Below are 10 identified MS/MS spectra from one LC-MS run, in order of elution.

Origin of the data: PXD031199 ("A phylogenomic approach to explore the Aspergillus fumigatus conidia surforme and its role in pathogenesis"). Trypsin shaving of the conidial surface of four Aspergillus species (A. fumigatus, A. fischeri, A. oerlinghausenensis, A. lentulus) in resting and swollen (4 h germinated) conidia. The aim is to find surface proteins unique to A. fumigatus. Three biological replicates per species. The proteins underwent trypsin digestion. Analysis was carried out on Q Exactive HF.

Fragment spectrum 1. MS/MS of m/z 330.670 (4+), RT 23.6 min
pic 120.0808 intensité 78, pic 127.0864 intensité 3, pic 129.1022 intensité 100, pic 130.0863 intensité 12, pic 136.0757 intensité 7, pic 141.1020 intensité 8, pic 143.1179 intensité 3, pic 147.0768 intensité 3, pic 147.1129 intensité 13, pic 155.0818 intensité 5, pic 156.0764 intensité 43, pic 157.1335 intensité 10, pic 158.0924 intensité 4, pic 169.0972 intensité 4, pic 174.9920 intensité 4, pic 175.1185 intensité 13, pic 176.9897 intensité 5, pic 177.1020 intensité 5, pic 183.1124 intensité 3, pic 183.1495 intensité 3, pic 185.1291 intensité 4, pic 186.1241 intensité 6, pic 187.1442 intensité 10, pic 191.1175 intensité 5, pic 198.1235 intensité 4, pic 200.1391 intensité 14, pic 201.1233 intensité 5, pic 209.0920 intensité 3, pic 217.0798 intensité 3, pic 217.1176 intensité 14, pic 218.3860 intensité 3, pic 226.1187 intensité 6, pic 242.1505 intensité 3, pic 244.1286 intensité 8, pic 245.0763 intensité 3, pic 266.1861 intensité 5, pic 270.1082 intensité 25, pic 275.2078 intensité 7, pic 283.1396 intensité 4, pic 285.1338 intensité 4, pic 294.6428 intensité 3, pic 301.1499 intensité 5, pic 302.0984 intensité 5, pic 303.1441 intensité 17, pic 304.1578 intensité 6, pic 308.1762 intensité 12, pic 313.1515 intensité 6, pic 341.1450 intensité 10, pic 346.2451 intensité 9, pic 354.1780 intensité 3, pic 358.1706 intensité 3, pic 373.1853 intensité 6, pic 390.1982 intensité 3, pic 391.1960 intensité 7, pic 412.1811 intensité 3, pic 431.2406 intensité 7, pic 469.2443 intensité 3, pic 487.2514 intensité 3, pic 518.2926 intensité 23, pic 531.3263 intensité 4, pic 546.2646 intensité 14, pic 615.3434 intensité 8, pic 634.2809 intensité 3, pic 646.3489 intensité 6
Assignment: GKDEGFAPGDAKK
Conf.: 0.99
Formula: C57H90N16O20
Peak annotations: 147.1129: y1+, 275.2078: y2+, 346.2451: y3+, 518.2926: y5+, 615.3434: y6+, 308.1762: y6++, 186.1241: b2+, 301.1499: b3+, 634.2809: b6+, 129.1022: y1-H2O+, 130.0863: y1-NH3+, 169.0972: b2-NH3+, 283.1396: b3-H2O+, 412.1811: b4-H2O+, 226.1187: internal-APG, 270.1082: internal-PGD, 302.0984: internal-DEG, 341.1450: internal-APGD, 373.1853: internal-GFAP, 120.0808: Imm-F

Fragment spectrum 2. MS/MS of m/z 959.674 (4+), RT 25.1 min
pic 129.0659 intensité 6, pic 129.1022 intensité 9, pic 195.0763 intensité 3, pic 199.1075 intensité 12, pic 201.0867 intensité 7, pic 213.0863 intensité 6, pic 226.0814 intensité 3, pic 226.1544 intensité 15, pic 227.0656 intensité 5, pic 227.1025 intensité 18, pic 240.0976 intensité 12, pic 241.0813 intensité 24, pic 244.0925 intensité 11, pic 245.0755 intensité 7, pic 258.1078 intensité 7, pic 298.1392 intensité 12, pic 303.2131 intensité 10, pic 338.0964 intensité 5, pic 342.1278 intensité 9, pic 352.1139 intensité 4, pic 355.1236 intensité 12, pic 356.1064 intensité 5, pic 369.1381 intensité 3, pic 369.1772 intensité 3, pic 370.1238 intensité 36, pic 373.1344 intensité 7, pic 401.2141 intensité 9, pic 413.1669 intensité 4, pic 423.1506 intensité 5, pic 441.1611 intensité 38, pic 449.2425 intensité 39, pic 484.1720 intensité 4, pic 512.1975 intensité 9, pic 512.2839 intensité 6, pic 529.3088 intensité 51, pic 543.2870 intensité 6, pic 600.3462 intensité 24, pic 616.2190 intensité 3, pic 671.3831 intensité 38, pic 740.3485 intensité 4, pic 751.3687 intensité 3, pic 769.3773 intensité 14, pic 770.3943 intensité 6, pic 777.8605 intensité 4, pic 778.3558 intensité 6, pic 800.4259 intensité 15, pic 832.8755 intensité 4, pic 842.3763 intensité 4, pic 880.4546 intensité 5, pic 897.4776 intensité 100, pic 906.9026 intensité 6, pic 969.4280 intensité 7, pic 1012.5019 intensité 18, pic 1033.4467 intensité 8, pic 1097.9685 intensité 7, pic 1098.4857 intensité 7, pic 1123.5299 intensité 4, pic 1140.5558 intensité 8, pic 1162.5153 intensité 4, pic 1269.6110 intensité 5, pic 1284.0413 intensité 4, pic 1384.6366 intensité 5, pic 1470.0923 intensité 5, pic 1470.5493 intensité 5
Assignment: [Gln->pyro-Glu]-QEEAAPKQEQEREQGSEQEEQDEQDPEAAPERK
Conf.: 0.99
Formula: C154H239N47O68
Peak annotations: 303.2131: y2+, 529.3088: y4+, 600.3462: y5+, 671.3831: y6+, 800.4259: y7+, 897.4776: y8+, 449.2425: y8++, 1012.5019: y9+, 1140.5558: y10+, 1269.6110: y11+, 1384.6366: y12+, 241.0813: b2+, 370.1238: b3+, 441.1611: b4+, 512.1975: b5+, 369.1772: b7++, 832.8755: b14++, 969.4280: b17++, 1033.4467: b18++, 1097.9685: b19++, 1284.0413: b22++, 1470.0923: b25++, 129.1022: y1-H2O+, 512.2839: y4-NH3+, 880.4546: y8-NH3+, 1123.5299: y10-NH3+, 352.1139: b3-H2O+, 423.1506: b4-H2O+, 213.0863: a2+, 342.1278: a3+, 413.1669: a4+, 199.1075: internal-PE-CO, 201.0867: internal-EA, 226.1544: internal-PK, 227.0656: internal-DE-H2O, 227.1025: internal-PE, 240.0976: internal-QE-H2O, 244.0925: internal-QD, 245.0755: internal-DE, 258.1078: internal-QE, 298.1392: internal-PEA, 355.1236: internal-EQD-H2O, 373.1344: internal-EQD

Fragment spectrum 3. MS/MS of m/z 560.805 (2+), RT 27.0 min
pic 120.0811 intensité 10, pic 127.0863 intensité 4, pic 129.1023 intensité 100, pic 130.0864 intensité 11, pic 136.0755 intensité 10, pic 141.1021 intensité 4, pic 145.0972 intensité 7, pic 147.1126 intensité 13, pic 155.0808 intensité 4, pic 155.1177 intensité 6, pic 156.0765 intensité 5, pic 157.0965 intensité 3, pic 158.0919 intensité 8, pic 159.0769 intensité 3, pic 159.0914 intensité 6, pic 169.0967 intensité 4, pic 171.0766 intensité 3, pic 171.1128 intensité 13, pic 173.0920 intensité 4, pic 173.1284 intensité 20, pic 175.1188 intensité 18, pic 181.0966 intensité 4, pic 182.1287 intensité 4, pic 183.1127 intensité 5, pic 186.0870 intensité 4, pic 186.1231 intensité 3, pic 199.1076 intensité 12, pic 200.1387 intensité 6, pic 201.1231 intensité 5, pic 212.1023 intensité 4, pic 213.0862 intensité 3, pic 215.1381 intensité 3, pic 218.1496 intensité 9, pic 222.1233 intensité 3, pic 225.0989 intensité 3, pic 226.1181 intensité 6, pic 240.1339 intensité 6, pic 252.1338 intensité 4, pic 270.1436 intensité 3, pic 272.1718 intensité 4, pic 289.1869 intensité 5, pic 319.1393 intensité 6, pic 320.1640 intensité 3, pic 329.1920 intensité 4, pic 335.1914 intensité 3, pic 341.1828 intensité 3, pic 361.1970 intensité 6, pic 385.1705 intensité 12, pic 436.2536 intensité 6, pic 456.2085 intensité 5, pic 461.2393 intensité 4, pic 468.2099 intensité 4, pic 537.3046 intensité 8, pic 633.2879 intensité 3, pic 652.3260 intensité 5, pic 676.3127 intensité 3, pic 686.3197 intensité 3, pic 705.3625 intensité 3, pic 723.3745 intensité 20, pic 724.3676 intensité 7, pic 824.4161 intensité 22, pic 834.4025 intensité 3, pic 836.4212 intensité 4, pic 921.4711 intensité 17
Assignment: KAPTADTFAAK
Conf.: 0.99
Formula: C50H81N13O16
Peak annotations: 147.1126: y1+, 218.1496: y2+, 289.1869: y3+, 436.2536: y4+, 537.3046: y5+, 652.3260: y6+, 723.3745: y7+, 824.4161: y8+, 921.4711: y9+, 461.2393: y9++, 200.1387: b2+, 129.1023: y1-H2O+, 130.0864: y1-NH3+, 201.1231: y2-NH3+, 705.3625: y7-H2O+, 182.1287: b2-H2O+, 183.1127: b2-NH3+, 252.1338: internal-APT-H2O, 270.1436: internal-APT, 341.1828: internal-APTA, 385.1705: internal-PTAD, 633.2879: internal-PTADTF, 120.0811: Imm-F

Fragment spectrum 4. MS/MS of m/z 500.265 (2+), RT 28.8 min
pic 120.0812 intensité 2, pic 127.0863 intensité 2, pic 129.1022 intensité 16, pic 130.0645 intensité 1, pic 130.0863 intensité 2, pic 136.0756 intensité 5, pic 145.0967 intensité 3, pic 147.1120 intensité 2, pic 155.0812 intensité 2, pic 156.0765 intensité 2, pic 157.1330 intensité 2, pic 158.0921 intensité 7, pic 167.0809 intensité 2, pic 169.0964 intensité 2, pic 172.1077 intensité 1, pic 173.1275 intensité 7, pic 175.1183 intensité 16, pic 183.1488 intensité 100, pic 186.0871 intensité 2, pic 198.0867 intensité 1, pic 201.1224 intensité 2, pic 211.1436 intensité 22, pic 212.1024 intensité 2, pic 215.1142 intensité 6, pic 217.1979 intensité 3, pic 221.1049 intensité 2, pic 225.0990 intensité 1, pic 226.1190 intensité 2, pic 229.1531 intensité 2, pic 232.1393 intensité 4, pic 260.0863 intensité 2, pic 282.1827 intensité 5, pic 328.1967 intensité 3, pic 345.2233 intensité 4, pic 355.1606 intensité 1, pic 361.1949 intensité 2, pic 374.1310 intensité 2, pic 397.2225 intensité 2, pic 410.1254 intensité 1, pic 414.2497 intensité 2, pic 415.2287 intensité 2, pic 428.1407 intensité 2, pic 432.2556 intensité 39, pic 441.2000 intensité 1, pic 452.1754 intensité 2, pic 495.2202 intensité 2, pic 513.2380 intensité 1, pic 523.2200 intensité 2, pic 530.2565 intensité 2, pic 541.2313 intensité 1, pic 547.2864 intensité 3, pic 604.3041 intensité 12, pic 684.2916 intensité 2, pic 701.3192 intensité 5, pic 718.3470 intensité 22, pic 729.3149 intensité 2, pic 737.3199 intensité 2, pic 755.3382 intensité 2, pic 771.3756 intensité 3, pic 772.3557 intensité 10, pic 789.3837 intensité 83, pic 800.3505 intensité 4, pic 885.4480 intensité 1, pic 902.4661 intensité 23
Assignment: PIANGDSLGR
Conf.: 0.99
Formula: C41H70N14O15
Peak annotations: 175.1183: y1+, 232.1393: y2+, 345.2233: y3+, 432.2556: y4+, 547.2864: y5+, 604.3041: y6+, 718.3470: y7+, 789.3837: y8+, 902.4661: y9+, 211.1436: b2+, 282.1827: b3+, 158.0921: y1-NH3+, 215.1142: y2-NH3+, 328.1967: y3-NH3+, 414.2497: y4-H2O+, 415.2287: y4-NH3+, 530.2565: y5-NH3+, 701.3192: y7-NH3+, 771.3756: y8-H2O+, 772.3557: y8-NH3+, 885.4480: y9-NH3+, 183.1488: a2+, 173.1275: internal-SL-CO, 186.0871: internal-AN, 201.1224: internal-SL, 260.0863: internal-GDS, 374.1310: internal-NGDS

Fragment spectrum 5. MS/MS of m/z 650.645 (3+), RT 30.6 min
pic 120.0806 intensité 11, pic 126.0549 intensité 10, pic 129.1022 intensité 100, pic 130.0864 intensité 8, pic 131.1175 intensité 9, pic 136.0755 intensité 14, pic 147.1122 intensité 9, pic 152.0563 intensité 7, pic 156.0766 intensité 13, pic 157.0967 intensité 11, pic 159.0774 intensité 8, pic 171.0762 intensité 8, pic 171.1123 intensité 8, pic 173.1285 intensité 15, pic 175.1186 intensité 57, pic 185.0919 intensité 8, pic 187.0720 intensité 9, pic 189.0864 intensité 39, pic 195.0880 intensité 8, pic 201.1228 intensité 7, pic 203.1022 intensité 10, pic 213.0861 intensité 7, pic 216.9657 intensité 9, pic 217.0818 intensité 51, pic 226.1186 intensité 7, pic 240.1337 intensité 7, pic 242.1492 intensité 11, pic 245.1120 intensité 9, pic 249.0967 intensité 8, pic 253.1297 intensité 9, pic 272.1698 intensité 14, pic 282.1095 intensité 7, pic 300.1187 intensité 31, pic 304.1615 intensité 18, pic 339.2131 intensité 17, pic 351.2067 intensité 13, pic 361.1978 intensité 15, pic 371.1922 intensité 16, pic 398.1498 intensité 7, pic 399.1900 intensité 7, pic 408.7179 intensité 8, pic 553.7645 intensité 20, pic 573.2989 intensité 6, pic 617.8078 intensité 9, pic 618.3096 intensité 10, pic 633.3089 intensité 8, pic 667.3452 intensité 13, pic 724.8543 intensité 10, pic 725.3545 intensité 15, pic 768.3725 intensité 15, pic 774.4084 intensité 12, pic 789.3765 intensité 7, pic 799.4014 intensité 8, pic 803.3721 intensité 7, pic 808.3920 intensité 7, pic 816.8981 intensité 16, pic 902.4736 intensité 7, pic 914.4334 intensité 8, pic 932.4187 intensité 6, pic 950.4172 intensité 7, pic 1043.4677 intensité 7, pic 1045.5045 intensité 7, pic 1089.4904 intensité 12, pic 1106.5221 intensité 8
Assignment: SETPSDVKPSFEGREER
Conf.: 0.99
Formula: C81H128N24O32
Peak annotations: 175.1186: y1+, 304.1615: y2+, 1106.5221: y9+, 553.7645: y9++, 617.8078: y10++, 667.3452: y11++, 724.8543: y12++, 768.3725: y13++, 816.8981: y14++, 217.0818: b2+, 1089.4904: y9-NH3+, 808.3920: y14-NH3++, 300.1187: b3-H2O+, 189.0864: a2+, 399.1900: internal-PSDV, 120.0806: Imm-F, 618.3096: y10++ M+1, 725.3545: y12++ M+1

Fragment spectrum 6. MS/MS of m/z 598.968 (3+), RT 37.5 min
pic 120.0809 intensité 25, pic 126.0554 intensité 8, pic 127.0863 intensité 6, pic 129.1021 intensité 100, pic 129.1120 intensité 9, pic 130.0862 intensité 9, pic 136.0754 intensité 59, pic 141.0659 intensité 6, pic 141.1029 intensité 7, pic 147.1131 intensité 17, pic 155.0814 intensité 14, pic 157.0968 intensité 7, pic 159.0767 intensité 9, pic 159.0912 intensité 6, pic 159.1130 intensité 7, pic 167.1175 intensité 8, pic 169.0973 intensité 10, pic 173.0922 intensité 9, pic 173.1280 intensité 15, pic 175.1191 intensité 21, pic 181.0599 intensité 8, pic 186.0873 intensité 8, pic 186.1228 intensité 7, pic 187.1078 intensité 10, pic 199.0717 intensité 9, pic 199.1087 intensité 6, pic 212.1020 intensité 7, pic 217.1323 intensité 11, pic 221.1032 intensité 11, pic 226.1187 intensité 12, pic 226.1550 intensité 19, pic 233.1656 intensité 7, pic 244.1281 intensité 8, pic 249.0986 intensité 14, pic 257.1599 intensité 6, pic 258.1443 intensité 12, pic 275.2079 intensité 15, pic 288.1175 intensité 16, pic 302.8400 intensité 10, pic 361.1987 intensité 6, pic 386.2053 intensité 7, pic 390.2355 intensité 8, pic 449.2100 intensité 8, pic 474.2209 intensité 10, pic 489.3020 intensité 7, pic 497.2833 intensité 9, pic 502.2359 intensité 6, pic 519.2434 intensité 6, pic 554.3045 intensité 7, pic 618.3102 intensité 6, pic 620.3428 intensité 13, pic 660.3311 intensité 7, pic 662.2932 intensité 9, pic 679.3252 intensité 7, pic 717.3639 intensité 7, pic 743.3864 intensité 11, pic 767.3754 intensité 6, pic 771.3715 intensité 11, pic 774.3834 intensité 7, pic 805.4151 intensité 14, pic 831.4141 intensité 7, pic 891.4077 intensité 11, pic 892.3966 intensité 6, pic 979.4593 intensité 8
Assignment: KSDSTVESGVNAMVDKK
Conf.: 0.99
Formula: C73H127N21O29S
Peak annotations: 147.1131: y1+, 275.2079: y2+, 390.2355: y3+, 489.3020: y4+, 620.3428: y5+, 519.2434: b5+, 618.3102: b6+, 891.4077: b9+, 129.1021: y1-H2O+, 130.0862: y1-NH3+, 187.1078: y3-NH3++, 199.1087: b2-NH3+

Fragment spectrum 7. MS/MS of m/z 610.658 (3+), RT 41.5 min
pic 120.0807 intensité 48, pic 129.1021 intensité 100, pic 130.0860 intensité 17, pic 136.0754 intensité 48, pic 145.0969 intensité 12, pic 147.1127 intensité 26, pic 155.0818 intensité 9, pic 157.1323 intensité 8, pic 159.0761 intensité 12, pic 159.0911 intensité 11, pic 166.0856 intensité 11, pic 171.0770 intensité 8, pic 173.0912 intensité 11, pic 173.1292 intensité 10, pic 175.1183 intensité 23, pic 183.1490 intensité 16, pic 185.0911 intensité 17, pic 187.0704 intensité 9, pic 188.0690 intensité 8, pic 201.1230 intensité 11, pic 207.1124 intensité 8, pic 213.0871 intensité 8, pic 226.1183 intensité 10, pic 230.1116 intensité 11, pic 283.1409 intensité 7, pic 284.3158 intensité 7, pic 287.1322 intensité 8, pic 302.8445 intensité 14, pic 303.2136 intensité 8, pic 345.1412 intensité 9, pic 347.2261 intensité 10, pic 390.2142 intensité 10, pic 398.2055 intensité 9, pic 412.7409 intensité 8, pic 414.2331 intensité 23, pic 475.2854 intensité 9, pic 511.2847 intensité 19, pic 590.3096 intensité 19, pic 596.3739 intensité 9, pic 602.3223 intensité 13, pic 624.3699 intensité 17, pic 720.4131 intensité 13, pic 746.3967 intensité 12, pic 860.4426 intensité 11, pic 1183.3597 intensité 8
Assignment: KGDLPISTGTNGVDQTVK
Conf.: 0.99
Formula: C77H132N22O29
Peak annotations: 147.1127: y1+, 347.2261: y3+, 475.2854: y4+, 590.3096: y5+, 746.3967: y7+, 860.4426: y8+, 414.2331: b4+, 511.2847: b5+, 624.3699: b6+, 129.1021: y1-H2O+, 130.0860: y1-NH3+, 283.1409: b3-H2O+, 596.3739: a6+, 345.1412: internal-DQT

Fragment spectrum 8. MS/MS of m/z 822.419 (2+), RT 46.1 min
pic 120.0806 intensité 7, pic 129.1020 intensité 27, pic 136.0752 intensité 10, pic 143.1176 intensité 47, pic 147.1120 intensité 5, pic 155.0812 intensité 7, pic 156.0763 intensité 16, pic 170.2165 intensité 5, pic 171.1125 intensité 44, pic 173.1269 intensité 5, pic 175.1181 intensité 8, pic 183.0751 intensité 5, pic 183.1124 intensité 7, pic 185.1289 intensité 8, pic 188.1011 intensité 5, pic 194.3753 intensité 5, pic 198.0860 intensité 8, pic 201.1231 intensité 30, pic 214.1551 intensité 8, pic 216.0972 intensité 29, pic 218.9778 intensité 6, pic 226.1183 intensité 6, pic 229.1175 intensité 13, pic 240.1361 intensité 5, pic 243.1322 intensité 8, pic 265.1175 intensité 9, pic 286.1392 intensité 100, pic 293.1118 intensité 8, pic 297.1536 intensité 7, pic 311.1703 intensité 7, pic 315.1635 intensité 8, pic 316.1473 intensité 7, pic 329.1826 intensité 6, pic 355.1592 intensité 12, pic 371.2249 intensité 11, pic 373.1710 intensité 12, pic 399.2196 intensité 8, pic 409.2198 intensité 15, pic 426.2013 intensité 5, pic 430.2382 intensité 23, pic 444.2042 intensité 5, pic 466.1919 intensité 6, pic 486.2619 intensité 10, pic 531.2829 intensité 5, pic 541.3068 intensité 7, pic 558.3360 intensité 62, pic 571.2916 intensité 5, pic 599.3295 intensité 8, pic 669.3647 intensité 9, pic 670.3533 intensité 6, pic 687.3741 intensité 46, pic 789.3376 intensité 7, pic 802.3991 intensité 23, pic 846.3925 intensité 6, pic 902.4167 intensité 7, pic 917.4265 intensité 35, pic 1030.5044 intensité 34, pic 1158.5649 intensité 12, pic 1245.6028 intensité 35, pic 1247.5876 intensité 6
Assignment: GLDLSQLDDEPASRK
Conf.: 0.99
Formula: C68H114N20O27
Peak annotations: 147.1120: y1+, 558.3360: y5+, 687.3741: y6+, 802.3991: y7+, 917.4265: y8+, 1030.5044: y9+, 1158.5649: y10+, 1245.6028: y11+, 171.1125: b2+, 286.1392: b3+, 399.2196: b4+, 486.2619: b5+, 129.1020: y1-H2O+, 541.3068: y5-NH3+, 669.3647: y6-H2O+, 670.3533: y6-NH3+, 143.1176: a2+, 371.2249: a4+, 173.1269: internal-LS-CO, 183.1124: internal-LS-H2O, 188.1011: internal-SQ-CO, 198.0860: internal-SQ-H2O, 201.1231: internal-LS, 216.0972: internal-SQ, 229.1175: internal-LD, 311.1703: internal-LSQ-H2O, 316.1473: internal-DLS, 329.1826: internal-LSQ, 444.2042: internal-DLSQ

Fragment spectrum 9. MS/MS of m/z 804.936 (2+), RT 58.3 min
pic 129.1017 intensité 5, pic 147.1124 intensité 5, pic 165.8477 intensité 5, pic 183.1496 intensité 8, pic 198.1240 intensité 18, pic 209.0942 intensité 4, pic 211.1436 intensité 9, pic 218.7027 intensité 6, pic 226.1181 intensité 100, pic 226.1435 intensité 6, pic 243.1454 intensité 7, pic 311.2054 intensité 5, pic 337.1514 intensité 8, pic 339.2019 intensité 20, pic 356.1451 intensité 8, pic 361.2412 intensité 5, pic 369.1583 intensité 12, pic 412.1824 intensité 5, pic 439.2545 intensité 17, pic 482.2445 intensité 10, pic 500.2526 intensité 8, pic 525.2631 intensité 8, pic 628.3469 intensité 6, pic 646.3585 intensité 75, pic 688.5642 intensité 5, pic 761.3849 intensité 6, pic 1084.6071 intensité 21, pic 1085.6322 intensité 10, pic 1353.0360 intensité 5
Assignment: GEPQLPLLDPGMTIK
Conf.: 0.90
Formula: C72H121N17O22S
Peak annotations: 147.1124: y1+, 361.2412: y3+, 646.3585: y6+, 761.3849: y7+, 1084.6071: y10+, 412.1824: b4+, 525.2631: b5+, 129.1017: y1-H2O+, 628.3469: y6-H2O+, 339.2019: internal-PQL, 439.2545: internal-PLLD, 500.2526: internal-PGMTI

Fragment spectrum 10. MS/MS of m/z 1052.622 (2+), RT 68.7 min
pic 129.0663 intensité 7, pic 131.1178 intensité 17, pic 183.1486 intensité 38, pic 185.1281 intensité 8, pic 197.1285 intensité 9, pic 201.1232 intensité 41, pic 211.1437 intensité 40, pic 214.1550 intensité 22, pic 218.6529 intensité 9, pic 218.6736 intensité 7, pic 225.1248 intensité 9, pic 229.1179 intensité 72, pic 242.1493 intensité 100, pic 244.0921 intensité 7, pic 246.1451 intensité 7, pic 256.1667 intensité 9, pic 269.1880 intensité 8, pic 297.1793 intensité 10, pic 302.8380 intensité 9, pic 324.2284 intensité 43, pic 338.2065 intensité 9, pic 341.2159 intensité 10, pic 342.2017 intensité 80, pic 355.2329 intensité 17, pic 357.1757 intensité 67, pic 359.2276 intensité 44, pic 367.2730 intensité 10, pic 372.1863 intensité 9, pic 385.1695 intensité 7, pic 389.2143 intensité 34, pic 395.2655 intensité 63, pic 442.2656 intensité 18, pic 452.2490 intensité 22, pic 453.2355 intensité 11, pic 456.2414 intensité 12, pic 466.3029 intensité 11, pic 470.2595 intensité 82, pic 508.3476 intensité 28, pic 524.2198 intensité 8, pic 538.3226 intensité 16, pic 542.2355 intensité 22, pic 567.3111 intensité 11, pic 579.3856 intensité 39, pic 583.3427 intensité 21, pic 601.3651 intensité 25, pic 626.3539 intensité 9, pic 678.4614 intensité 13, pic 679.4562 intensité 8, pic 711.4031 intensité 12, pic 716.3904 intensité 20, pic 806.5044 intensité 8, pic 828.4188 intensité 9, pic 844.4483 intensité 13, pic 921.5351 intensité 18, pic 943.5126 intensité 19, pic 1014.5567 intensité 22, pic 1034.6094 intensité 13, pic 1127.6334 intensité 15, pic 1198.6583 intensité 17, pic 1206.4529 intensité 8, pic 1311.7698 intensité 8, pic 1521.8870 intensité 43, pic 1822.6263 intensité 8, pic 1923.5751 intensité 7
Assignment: LDLQIPIIAIAVQDLVNQK
Conf.: 0.99
Formula: C96H166N24O28
Peak annotations: 389.2143: y3+, 601.3651: y5+, 716.3904: y6+, 844.4483: y7+, 943.5126: y8+, 1014.5567: y9+, 1127.6334: y10+, 1198.6583: y11+, 1311.7698: y12+, 1521.8870: y14+, 229.1179: b2+, 342.2017: b3+, 470.2595: b4+, 583.3427: b5+, 372.1863: y3-NH3+, 452.2490: b4-H2O+, 453.2355: b4-NH3+, 201.1232: a2+, 442.2656: a4+, 256.1667: internal-AIA, 324.2284: internal-IPI, 355.2329: internal-LQI, 357.1757: internal-DLQ, 395.2655: internal-PIIA, 456.2414: internal-VQDL, 508.3476: internal-PIIAI, 579.3856: internal-PIIAIA